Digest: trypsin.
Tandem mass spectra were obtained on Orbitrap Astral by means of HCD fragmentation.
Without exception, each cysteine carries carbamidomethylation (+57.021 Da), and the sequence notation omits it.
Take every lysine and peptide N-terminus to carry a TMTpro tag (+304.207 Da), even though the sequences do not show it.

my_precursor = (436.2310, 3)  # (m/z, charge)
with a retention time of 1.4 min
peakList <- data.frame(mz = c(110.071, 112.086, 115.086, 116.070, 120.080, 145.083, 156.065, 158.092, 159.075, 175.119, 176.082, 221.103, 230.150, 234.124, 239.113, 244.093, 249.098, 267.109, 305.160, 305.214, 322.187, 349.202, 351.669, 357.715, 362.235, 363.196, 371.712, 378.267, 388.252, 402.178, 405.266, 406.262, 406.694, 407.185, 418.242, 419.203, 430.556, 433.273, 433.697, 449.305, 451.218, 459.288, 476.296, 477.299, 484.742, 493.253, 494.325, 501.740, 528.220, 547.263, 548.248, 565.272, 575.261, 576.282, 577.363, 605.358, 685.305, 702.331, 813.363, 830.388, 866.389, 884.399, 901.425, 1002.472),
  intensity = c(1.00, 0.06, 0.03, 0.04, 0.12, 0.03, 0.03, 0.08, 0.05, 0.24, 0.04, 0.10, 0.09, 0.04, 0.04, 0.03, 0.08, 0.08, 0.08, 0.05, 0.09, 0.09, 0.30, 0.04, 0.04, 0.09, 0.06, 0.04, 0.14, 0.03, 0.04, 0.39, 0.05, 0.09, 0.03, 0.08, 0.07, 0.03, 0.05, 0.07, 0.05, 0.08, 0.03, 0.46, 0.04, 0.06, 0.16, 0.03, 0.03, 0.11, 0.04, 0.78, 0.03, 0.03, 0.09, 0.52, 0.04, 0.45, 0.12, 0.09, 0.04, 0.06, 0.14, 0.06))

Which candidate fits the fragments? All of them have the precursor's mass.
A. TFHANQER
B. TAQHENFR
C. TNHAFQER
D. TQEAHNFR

B, that is, TAQHENFR. The matched b and y ions number 4 for A, 13 for B, 4 for C and 6 for D.

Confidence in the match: confident
Explained peaks: 110.071 -> Imm-H, 565.272 -> y4, 605.358 -> b3, 477.299 -> b2, 702.331 -> y5, 406.262 -> b1, 351.669 -> y5^2+, 175.119 -> y1, 901.425 -> y7, 813.363 -> y6-NH3, 120.080 -> Imm-F, 547.263 -> y4-H2O, 407.185 -> y6-NH3^2+, 577.363 -> a3, 363.196 -> b4-NH3^2+, 322.187 -> y2, 830.388 -> y6, 249.098 -> int HE-H2O, 158.092 -> y1-NH3, 419.203 -> y3-NH3, 267.109 -> int HE, 305.160 -> y2-NH3, 459.288 -> b2-H2O, 449.305 -> a2, 430.556 -> precursor-NH3^3+, 112.086 -> Imm-R-NH3, 371.712 -> b4^2+, 493.253 -> b6^2+, 884.399 -> y7-NH3, 406.694 -> y6-H2O^2+, 305.214 -> tag ion, 451.218 -> y7^2+, 548.248 -> y4-NH3, 378.267 -> a1, 685.305 -> y5-NH3, 239.113 -> int HE-CO, 484.742 -> b6-NH3^2+, 244.093 -> int EN, 528.220 -> int HENF